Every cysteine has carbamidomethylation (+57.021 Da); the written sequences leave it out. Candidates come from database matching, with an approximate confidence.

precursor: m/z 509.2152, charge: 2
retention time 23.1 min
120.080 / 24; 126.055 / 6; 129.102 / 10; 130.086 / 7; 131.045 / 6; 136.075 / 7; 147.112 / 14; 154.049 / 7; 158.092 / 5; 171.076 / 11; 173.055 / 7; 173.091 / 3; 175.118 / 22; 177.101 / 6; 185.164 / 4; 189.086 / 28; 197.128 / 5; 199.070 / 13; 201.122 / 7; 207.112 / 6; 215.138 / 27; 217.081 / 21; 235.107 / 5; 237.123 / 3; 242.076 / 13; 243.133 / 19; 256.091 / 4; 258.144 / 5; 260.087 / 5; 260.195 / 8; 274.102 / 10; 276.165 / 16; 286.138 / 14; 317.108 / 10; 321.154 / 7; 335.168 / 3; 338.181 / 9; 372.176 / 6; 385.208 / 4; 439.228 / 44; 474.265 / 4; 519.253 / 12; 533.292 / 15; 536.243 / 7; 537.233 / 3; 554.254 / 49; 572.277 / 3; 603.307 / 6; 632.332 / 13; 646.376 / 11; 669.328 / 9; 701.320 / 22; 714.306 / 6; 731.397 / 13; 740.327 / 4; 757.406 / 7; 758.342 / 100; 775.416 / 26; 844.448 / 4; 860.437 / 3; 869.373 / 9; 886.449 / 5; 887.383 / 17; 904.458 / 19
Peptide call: [+43.0058]-SEGFDTYR (secure, 99%)
Monoisotopic mass: 1016.4199 Da | Error: -4.0 ppm | Bond coverage: 7 of 7 | Species: Homo sapiens
Peak annotations:
120.080 / 24 <F immonium>; 126.055 / 6 <?>; 129.102 / 10 <?>; 130.086 / 7 <?>; 131.045 / 6 <b1>; 136.075 / 7 <Y immonium>; 147.112 / 14 <?>; 154.049 / 7 <?>; 158.092 / 5 <y1-17>; 171.076 / 11 <?>; 173.055 / 7 <?>; 173.091 / 3 <?>; 175.118 / 22 <y1>; 177.101 / 6 <?>; 185.164 / 4 <?>; 189.086 / 28 <int DT-28>; 197.128 / 5 <?>; 199.070 / 13 <int DT-18>; 201.122 / 7 <?>; 207.112 / 6 <?>; 215.138 / 27 <?>; 217.081 / 21 <int DT>; 235.107 / 5 <?>; 237.123 / 3 <?>; 242.076 / 13 <b2-18>; 243.133 / 19 <?>; 256.091 / 4 <?>; 258.144 / 5 <?>; 260.087 / 5 <b2>; 260.195 / 8 <?>; 274.102 / 10 <?>; 276.165 / 16 <?>; 286.138 / 14 <?>; 317.108 / 10 <b3>; 321.154 / 7 <y2-17>; 335.168 / 3 <?>; 338.181 / 9 <y2>; 372.176 / 6 <?>; 385.208 / 4 <?>; 439.228 / 44 <y3>; 474.265 / 4 <?>; 519.253 / 12 <?>; 533.292 / 15 <?>; 536.243 / 7 <y4-18>; 537.233 / 3 <y4-17>; 554.254 / 49 <y4>; 572.277 / 3 <?>; 603.307 / 6 <?>; 632.332 / 13 <?>; 646.376 / 11 <?>; 669.328 / 9 <?>; 701.320 / 22 <y5>; 714.306 / 6 <?>; 731.397 / 13 <?>; 740.327 / 4 <y6-18>; 757.406 / 7 <?>; 758.342 / 100 <y6>; 775.416 / 26 <?>; 844.448 / 4 <?>; 860.437 / 3 <?>; 869.373 / 9 <y7-18>; 886.449 / 5 <?>; 887.383 / 17 <y7>; 904.458 / 19 <?>

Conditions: The analysed material came from Homo sapiens. Conditions of this sample: run type: fraction series; strain: HEK293; material: cells; dose: 1 mg peptide; fraction: 01. The proteins underwent trypsin digestion. MS/MS fragmentation: HCD.